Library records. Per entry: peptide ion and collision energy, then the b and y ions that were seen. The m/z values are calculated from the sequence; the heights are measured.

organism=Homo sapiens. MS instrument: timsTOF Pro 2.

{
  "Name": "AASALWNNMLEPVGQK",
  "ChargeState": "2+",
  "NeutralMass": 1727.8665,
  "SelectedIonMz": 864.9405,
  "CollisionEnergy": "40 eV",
  "mz": [1428.730, 1315.646, 1201.567, 1129.567, 1072.524, 1015.524, 959.440, 901.481, 828.400, 770.441, 714.357, 657.357, 600.314, 528.314, 431.261, 414.235, 332.193, 301.151, 230.114],
  "rel": [13, 26, 14, 60, 28, 20, 26, 44, 25, 44, 44, 73, 28, 100, 33, 62, 42, 15, 45],
  "ann": ["y12", "y11", "b11", "y10", "b10", "y9", "b9", "y8", "b8", "y7", "b7", "y6", "b6", "y5", "y4", "b5", "y3", "b4", "b3"]
}

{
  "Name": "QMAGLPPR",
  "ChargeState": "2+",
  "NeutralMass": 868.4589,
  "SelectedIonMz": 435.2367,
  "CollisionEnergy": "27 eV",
  "mz": [741.408, 610.367, 598.302, 539.330, 482.309, 388.165, 369.224],
  "rel": [37, 80, 40, 87, 100, 62, 65],
  "ann": ["y7", "y6", "b6", "y5", "y4", "b4", "y3"]
}

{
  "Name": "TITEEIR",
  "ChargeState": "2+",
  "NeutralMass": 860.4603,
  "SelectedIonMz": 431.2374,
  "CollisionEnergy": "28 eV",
  "mz": [760.420, 647.336, 546.288, 445.229, 417.246, 288.203, 215.139],
  "rel": [27, 100, 61, 22, 34, 100, 29],
  "ann": ["y6", "y5", "y4", "b4", "y3", "y2", "b2"]
}

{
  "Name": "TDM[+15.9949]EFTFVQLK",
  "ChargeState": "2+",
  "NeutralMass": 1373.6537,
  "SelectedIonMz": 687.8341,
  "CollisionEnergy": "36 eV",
  "mz": [1273.613, 1158.586, 1011.551, 882.508, 735.440, 640.228, 634.392, 493.160, 487.324, 388.255, 364.117],
  "rel": [39, 60, 100, 56, 59, 50, 58, 52, 60, 52, 72],
  "ann": ["y10", "y9", "y8", "y7", "y6", "b5", "y5", "b4", "y4", "y3", "b3"]
}

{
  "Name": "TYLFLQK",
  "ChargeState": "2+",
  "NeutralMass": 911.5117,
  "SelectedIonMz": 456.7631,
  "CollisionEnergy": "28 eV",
  "mz": [811.471, 648.408, 535.324, 525.271, 388.255, 378.202, 275.171, 265.118],
  "rel": [38, 100, 56, 21, 29, 30, 22, 21],
  "ann": ["y6", "y5", "y4", "b4", "y3", "b3", "y2", "b2"]
}

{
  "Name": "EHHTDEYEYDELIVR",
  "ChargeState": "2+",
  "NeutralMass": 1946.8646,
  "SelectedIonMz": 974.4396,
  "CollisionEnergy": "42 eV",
  "mz": [1681.770, 1443.664, 1328.637, 1041.391, 912.348, 749.285, 744.425, 629.398, 620.242, 505.215, 500.355, 404.168, 387.271, 267.109],
  "rel": [44, 29, 86, 68, 52, 47, 46, 29, 100, 40, 79, 76, 79, 32],
  "ann": ["y13", "y11", "y10", "b8", "b7", "b6", "y6", "y5", "b5", "b4", "y4", "b3", "y3", "b2"]
}

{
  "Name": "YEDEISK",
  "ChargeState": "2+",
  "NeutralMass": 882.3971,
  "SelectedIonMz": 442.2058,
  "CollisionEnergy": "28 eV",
  "mz": [737.299, 720.341, 591.298, 537.183, 476.271, 408.140, 347.229, 293.113, 234.145],
  "rel": [37, 100, 61, 13, 43, 24, 35, 9, 35],
  "ann": ["b6", "y6", "y5", "b4", "y4", "b3", "y3", "b2", "y2"]
}